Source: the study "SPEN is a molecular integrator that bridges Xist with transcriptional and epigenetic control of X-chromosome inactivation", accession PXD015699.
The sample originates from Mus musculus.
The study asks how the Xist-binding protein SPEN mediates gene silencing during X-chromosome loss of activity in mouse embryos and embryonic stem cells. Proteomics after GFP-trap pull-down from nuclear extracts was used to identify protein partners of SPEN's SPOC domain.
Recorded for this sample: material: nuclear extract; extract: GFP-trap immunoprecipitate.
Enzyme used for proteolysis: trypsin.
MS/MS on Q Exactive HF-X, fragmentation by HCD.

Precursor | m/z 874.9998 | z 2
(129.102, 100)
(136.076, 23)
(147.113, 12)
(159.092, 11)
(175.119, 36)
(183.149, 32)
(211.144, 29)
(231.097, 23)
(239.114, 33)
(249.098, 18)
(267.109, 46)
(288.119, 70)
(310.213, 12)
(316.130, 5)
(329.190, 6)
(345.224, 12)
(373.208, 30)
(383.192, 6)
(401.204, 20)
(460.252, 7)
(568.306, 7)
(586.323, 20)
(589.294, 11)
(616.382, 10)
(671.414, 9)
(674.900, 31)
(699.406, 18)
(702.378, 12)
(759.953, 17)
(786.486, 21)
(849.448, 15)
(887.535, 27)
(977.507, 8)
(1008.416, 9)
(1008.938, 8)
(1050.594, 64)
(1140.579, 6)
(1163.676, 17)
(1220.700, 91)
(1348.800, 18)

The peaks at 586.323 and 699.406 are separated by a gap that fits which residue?
That is a gap of 113.083, so it matches leucine or isoleucine (L/I) (residue mass 113.084).

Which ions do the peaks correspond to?
* 136.076 = imm. Y
* 175.119 = y_1
* 231.097 = b_2
* 288.119 = b_3
* 373.208 = a_4
* 383.192 = b_4-H2O
* 401.204 = b_4
* 568.306 = b_6-H2O
* 586.323 = b_6
* 616.382 = y_6
* 671.414 = a_7
* 674.900 = y_13^2
* 699.406 = b_7
* 759.953 = y_15^2
* 786.486 = y_8
* 887.535 = y_9
* 1050.594 = y_10
* 1163.676 = y_11
* 1220.700 = y_12
* 1348.800 = y_13

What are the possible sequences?
1. TEGLKGIYTGLSAGLLR (0.99)

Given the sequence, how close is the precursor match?
Theory gives m/z 874.9989; the error is then +1.0 ppm.